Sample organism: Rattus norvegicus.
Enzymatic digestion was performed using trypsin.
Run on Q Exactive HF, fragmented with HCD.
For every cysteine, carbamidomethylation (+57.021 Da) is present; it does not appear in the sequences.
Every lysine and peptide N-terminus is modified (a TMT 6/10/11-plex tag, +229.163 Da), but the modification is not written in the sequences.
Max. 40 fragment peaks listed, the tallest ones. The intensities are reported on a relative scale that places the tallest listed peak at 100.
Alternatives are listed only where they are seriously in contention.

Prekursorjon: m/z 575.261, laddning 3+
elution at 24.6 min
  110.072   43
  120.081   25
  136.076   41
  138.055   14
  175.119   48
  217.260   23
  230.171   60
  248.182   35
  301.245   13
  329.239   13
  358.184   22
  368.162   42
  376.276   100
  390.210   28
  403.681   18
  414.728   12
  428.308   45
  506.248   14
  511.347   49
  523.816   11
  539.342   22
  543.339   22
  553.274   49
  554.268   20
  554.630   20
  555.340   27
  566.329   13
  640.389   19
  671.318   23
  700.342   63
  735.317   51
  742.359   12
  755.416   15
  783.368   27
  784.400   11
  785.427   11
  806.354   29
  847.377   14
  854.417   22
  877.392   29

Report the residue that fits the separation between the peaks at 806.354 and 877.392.
The gap equals 71.038 and corresponds to alanine (A), which has a residue mass of 71.037.

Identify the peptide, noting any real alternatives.
EM[+15.9949]NDAAM[+15.9949]FYTNR - firm

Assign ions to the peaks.
120.081: immonium F | 136.076: immonium Y | 175.119: y1 | 230.171: intact tag | 390.210: y3 | 506.248: b2 | 553.274: y4 | 671.318: b4-CH4SO | 700.342: y5 | 735.317: b4 | 742.359: b5-CH4SO | 806.354: b5 | 847.377: y6 | 854.417: y7-CH4SO | 877.392: b6

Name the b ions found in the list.
b2, b4, b5 and b6.

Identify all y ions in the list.
y1, y3, y4, y5 and y6.